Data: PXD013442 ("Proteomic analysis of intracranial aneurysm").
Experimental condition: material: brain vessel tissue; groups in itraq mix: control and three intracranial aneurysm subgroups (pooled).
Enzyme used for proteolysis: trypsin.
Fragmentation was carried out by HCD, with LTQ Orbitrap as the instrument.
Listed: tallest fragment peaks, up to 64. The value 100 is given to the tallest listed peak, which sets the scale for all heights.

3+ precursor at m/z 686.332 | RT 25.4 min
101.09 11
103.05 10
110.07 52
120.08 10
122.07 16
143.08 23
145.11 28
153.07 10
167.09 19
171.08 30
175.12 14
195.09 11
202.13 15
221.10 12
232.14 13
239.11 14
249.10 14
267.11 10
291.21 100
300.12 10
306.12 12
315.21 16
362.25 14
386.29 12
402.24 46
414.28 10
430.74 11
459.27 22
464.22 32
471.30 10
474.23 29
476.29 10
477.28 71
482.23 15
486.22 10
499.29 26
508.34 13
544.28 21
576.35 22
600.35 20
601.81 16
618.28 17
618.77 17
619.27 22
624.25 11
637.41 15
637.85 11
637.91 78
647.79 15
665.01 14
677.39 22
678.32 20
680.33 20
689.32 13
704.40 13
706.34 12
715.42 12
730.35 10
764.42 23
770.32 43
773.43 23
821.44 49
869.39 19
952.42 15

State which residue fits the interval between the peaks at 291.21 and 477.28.
A gap of 186.07 fits glutamate (E) with carbamidomethylation, residue mass 186.06.

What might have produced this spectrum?
#1 [iTRAQ4plex]-SYSC[Carbamidomethyl]QVTHEGSTVE[Carbamidomethyl]K[iTRAQ4plex] | 90%

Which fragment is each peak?
y1 291.21, y2 477.28, Imm-H 110.07, y6 821.44, b5 770.32, b3-H2O 464.22, tag ion 145.11, y5 764.42, y3 576.35, y4 677.39, y2-H2O 459.27, b9++ isotope 619.27, y8++ 544.28, prec-H2O+++ 680.33, b6 869.39, b9++ 618.77, b7-H2O 952.42, b3 482.23, int. TH 239.11, int. HE-H2O 249.10, b1 232.14, int. TH-H2O 221.10, b4-H2O 624.25, int. HE 267.11

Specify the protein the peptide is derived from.
Immunoglobulin lambda-1 light chain (P0DOX8), residues 194 to 208; number of other genes with the same peptide: 5.